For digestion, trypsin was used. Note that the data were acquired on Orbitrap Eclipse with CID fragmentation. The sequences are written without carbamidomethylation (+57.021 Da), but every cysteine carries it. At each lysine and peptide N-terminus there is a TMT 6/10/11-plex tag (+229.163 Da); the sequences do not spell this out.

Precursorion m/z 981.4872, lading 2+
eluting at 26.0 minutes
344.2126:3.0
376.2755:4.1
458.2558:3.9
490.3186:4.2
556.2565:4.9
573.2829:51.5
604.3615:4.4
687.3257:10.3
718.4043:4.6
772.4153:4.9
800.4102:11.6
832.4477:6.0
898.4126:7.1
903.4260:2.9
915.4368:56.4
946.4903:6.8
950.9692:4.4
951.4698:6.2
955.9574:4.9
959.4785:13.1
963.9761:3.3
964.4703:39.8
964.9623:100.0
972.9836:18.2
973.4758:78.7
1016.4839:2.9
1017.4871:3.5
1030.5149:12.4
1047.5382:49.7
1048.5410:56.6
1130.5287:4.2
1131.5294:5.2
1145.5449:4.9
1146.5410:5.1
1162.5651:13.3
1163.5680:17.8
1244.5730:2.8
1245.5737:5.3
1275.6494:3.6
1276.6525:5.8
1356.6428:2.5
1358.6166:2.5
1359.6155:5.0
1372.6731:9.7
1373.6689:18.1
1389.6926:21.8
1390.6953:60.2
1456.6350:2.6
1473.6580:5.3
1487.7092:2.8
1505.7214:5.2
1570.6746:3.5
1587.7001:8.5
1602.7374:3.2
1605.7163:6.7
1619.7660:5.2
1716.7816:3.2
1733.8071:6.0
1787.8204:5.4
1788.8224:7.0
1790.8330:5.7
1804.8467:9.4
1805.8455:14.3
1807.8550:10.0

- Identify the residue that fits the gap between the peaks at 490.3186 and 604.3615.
  Gap 114.0429: asparagine (N), residue mass 114.0429.

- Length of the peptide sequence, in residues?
  Its length is 13 residues.

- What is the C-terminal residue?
  Lysine, i.e. K.

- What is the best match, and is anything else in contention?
  NNDNIDTNNNNNK (high)

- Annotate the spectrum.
  1048.5410 is y7 13C, 915.4368 is b6, 573.2829 is b3, 1047.5382 is y7, 1389.6926 is y10, 1163.5680 is y8 13C, 1162.5651 is y8, 1030.5149 is y7-NH3, 800.4102 is b5, 687.3257 is b4, 1372.6731 is y10-NH3, 898.4126 is b6-NH3, 946.4903 is y6, 832.4477 is y5, 1131.5294 is b8 13C, 1146.5410 is y8-NH3 13C, 1145.5449 is y8-NH3, 772.4153 is a5, 556.2565 is b3-NH3, 718.4043 is y4, 604.3615 is y3, 1130.5287 is b8, 490.3186 is y2, 376.2755 is y1, 458.2558 is b2, 1275.6494 is y9, 1017.4871 is b7 13C, 344.2126 is b1, 1016.4839 is b7, 1244.5730 is b9, 1358.6166 is b10

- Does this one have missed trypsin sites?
  None.

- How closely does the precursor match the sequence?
  Calculated m/z: 981.4875; error: -0.3 ppm.